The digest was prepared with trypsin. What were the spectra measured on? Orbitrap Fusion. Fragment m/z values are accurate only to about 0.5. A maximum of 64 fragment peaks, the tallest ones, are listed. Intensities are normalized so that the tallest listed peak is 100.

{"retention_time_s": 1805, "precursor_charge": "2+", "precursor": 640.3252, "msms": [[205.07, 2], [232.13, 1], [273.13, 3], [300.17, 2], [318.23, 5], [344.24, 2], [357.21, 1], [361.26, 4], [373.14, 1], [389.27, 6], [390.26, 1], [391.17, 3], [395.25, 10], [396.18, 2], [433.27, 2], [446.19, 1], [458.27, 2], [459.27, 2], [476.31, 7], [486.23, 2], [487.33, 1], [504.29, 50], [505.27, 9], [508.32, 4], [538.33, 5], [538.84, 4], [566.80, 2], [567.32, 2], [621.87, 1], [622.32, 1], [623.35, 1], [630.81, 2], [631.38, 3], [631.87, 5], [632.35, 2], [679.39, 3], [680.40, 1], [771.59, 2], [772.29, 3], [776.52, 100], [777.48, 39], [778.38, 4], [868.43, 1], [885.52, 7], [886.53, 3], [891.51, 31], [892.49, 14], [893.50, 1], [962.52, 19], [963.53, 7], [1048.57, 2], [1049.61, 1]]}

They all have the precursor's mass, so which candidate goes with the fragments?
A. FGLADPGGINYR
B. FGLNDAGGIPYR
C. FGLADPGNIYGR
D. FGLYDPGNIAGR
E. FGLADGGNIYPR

(C)
How many b and y ions match? 12 for A, 5 for B, 18 for C, 7 for D and 10 for E.

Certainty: 99%
Marked peaks: y7 = 776.52; b5 = 504.29; y7 iso1 = 777.48; y8 = 891.51; y9 = 962.52; y8 iso1 = 892.49; y3 = 395.25; b5 iso1 = 505.27; b9 = 885.52; y9 iso1 = 963.53; a5 = 476.31; b4 = 389.27; b3 = 318.23; y10^2 = 538.33; y4 = 508.32; a4 = 361.26; y6 = 679.39; b9 iso1 = 886.53; precursor-H2O^2 = 631.38; b8 = 772.29; b10 = 1048.57; y3 iso1 = 396.18; b10 iso1 = 1049.61; y6 iso1 = 680.40; b4 iso1 = 390.26